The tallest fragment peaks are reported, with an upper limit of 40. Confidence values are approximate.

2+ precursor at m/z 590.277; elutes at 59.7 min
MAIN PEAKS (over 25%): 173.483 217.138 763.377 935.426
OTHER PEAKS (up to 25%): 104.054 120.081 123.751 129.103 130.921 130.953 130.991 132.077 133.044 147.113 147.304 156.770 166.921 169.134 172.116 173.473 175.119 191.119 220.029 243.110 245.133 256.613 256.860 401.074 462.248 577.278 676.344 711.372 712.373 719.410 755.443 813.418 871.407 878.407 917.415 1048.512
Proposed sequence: MLGDSVDWTR, 0.99
Modified residues: none
Chemical formula: C50H78N14O17S
Calculated monoisotopic mass: 1178.5390 Da
Explained intensity: 60%
Bonds covered: 8 of 9
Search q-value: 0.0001
Species: Nitratidesulfovibrio vulgaris
Order not fixed by the main ion series: W8-T9
Fragment annotation: 104.054 is Imm-M | 175.119 is y1 | 217.138 is a2 | 245.133 is b2 | 462.248 is y3 | 577.278 is y4 | 676.344 is y5 | 763.377 is y6 | 878.407 is y7 | 917.415 is y8-H2O | 935.426 is y8 | 1048.512 is y9

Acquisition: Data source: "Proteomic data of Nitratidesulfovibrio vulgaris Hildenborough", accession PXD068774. Species sampled: Nitratidesulfovibrio vulgaris str. Hildenborough. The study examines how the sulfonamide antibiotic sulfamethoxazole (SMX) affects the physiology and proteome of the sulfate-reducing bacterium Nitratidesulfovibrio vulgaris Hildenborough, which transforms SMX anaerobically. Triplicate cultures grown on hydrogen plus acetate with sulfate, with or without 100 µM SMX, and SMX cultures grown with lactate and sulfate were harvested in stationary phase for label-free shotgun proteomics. Experimental condition: strain: Hildenborough DSM 644; material: whole cell pellet; treatment: no sulfamethoxazole; dose: 0 µM; medium: hydrogen, acetate, sulfate; time: day 31, late stationary phase; extract: tryptic digest of crude extract. Proteins were proteolysed with trypsin. Recorded with HCD fragmentation (instrument: Orbitrap Fusion).